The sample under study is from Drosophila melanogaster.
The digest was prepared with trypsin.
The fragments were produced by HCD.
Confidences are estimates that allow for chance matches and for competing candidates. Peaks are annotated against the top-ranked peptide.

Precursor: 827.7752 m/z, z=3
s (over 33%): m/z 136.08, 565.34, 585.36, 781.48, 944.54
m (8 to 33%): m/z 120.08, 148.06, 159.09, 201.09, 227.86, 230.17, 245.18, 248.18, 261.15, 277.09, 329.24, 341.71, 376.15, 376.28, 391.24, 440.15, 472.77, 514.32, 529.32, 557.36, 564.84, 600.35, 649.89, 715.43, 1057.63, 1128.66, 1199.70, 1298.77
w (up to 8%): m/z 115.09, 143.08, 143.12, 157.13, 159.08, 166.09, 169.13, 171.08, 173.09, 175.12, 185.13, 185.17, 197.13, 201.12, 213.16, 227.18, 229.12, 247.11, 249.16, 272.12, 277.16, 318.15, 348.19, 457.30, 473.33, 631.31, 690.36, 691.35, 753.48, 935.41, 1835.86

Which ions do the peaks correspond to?
115.09: internal-AA-CO, 136.08: imm. Y, 143.08: internal-AA, 148.06: y1, 157.13: internal-LA-CO, 169.13: internal-PV-CO, 173.09: internal-AE-CO, 185.13: internal-LA, 185.17: internal-VL-CO, 197.13: internal-PV, 201.09: internal-AE, 201.12: internal-EV-CO, 213.16: internal-VL, 229.12: internal-EV, 230.17: whole tag, 247.11: internal-VM(ox), 249.16: internal-YL-CO, 261.15: y2, 272.12: internal-AAE, 277.09: internal-M(ox)E, 277.16: internal-YL, 318.15: internal-AVM(ox), 329.24: b1, 348.19: internal-YLA, 376.15: internal-VM(ox)E, 440.15: internal-M(ox)EY, 457.30: b3, 514.32: b4, 557.36: a5, 585.36: b5, 753.48: a7, 781.48: b7, 944.54: b8, 1057.63: b9, 1128.66: b10, 1199.70: b11, 1298.77: b12

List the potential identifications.
* (tmt)-VGAGAPVYLAAVM(ox)EYLAAEVLE (prob. 99%)

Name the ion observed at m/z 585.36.
Peak at m/z 585.36, assigned b5: the first 5 residues (VGAGA), charge 1+.

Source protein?
Histone H2A (His2A, P84051), residues 43 to 64 (shared; other genes: 1).

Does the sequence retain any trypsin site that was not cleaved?
The peptide contains none.